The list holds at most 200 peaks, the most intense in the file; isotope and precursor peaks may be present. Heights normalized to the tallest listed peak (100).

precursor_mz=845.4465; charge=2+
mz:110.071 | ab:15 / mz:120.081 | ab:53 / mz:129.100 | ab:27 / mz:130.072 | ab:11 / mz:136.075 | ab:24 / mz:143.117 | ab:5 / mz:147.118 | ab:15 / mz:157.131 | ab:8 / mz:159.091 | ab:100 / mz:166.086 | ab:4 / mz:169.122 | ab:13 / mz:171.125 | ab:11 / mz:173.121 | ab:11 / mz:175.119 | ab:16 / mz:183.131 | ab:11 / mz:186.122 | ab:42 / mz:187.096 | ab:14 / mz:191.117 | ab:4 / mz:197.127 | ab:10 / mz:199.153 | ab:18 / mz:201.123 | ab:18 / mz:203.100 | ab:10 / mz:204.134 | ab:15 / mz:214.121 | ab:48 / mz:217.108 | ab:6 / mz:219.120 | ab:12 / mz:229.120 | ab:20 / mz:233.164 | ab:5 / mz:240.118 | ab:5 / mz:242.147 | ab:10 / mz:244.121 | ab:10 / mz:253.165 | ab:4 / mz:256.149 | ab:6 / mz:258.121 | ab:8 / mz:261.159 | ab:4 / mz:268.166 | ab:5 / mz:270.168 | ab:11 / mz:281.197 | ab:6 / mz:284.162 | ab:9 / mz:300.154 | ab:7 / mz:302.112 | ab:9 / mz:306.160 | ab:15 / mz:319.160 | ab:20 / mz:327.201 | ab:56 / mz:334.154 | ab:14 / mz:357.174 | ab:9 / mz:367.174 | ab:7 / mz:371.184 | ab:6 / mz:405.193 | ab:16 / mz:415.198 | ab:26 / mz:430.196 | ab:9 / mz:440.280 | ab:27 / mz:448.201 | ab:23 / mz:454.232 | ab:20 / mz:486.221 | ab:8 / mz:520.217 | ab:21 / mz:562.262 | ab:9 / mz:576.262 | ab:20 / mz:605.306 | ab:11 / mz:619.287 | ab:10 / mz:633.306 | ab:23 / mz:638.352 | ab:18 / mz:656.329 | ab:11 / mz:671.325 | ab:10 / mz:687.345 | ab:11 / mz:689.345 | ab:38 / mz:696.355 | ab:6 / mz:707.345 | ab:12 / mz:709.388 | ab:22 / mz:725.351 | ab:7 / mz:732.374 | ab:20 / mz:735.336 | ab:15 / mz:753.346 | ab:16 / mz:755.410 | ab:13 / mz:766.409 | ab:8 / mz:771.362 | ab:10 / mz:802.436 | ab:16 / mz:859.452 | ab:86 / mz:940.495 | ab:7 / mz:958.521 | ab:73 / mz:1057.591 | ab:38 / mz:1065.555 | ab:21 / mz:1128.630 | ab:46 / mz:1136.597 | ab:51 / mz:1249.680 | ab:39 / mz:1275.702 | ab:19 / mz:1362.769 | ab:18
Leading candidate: LDWFAVVGIIQEN(deam)GK (0.99)
Chemical formula: C79H120N18O23
Calculated monoisotopic mass: 1688.8774 Da
Error: +0.6 ppm
Explained intensity: 55%
Observed mass: 1688.878 Da
Fragment matches:
ion	m/z
y2	204.13
y3	319.16
y4	448.20
y5	576.26
y6	689.35
y7	802.44
y8	859.45
y9	958.52
y10	1057.59
y11	1128.63
y12	1275.70
y12++	638.35
b2	229.12
b3	415.20
b4	562.26
b5	633.31
b6	732.37
y2-H2O	186.12
y4-H2O	430.20
y9-H2O	940.50
a2	201.12
a5	605.31
internal-DW	302.11
internal-WF-CO	306.16
internal-AVVG	327.20
internal-WF	334.15
internal-WFA	405.19
internal-IQEN(deam)	486.22
internal-DWFA	520.22
imm. F	120.08
imm. W	159.09

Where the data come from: Proteolysis: trypsin.